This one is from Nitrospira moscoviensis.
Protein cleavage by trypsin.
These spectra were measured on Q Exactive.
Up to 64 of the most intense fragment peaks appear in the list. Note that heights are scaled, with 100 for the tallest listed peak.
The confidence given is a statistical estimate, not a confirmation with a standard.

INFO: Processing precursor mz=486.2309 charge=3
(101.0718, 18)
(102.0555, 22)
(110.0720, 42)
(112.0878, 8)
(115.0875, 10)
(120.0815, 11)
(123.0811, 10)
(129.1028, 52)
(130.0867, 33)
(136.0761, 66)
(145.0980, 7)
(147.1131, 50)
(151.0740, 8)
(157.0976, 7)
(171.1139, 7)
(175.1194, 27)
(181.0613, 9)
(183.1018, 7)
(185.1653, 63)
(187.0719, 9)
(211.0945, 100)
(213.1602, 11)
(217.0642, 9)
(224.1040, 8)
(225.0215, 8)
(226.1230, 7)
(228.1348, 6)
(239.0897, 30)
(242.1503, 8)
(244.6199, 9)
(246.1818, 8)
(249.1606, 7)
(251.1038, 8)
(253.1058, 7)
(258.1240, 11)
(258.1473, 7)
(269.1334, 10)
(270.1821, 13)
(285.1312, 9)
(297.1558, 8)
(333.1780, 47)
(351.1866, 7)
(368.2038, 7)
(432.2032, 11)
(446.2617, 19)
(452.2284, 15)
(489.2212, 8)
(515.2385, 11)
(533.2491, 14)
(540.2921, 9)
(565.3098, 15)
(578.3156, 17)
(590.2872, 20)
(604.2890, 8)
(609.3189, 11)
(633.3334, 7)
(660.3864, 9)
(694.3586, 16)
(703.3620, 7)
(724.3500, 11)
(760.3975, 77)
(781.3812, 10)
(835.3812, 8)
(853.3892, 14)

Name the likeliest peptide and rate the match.
M[Oxidation]RQTAEDYLGEK 99%

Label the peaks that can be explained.
y1	147.1131
y3	333.1780
y4	446.2617
y5	609.3189
y6	724.3500
y7	853.3892
b3	432.2032
b4	533.2491
b5	604.2890
y1-H2O	129.1028
y1-NH3	130.0867
y2-H2O	258.1473
y7-H2O	835.3812
b3-CH4SO	368.2038
b4-H2O	515.2385
b4-H2O++	258.1240
b5-CH4SO	540.2921
immonium Q	101.0718
immonium E	102.0555
immonium R-NH3	112.0878
immonium Y	136.0761

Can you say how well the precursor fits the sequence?
Since the calculated m/z is 486.2294, the error works out to +3.1 ppm.

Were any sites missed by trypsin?
After R2; 1 in total.

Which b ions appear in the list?
b3, b4 and b5.

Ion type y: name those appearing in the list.
y1, y3, y4, y5, y6 and y7.